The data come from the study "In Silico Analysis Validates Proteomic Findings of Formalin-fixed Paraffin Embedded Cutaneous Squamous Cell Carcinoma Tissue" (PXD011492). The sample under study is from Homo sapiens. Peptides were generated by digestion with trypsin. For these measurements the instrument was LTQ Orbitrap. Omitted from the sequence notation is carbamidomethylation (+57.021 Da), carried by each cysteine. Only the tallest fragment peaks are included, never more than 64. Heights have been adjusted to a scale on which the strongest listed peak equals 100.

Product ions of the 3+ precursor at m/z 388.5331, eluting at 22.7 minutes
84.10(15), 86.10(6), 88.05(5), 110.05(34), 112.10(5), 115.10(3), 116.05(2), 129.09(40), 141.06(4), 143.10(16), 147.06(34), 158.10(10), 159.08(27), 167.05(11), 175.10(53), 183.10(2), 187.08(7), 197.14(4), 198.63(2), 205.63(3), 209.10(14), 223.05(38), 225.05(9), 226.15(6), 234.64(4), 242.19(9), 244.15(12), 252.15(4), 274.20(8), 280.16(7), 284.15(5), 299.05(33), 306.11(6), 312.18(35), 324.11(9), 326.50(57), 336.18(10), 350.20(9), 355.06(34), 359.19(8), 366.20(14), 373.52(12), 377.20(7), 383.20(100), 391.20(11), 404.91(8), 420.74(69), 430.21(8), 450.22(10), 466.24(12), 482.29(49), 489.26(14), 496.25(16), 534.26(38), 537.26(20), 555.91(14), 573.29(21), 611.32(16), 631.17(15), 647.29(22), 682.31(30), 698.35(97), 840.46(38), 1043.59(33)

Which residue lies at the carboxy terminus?
Arginine (R).

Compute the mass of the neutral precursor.
The expression (m/z − 1.00728) × 3 evaluates to 1162.577 Da.

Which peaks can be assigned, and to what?
| m/z | ion |
|---|---|
| 312.18 | y_2 |
| 383.20 | y_3 |
| 482.29 | y_4 |
| 611.32 | y_5 |
| 698.35 | y_6 |
| 840.46 | y_7 |
| 420.74 | y_7^2+ |
| 489.26 | y_8^2+ |
| 466.24 | b_4 |
| 682.31 | b_6 |
| 391.20 | b_7^2+ |
| 159.08 | a_2 |
| 496.25 | int(HK(me)SE) |

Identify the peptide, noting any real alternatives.
DAHK(me)SEVAHR
Confidence: 0.90

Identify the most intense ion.
The peak at m/z 383.20 comes from y_3, that is, the last 3 residues (AHR), charge 1+.

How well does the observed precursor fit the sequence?
The calculated m/z equals 388.5354; accordingly, the error equals -5.9 ppm.

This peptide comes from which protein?
Albumin (ALB, P02768), residues 25 to 34.

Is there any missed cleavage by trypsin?
Missed cleavages: none.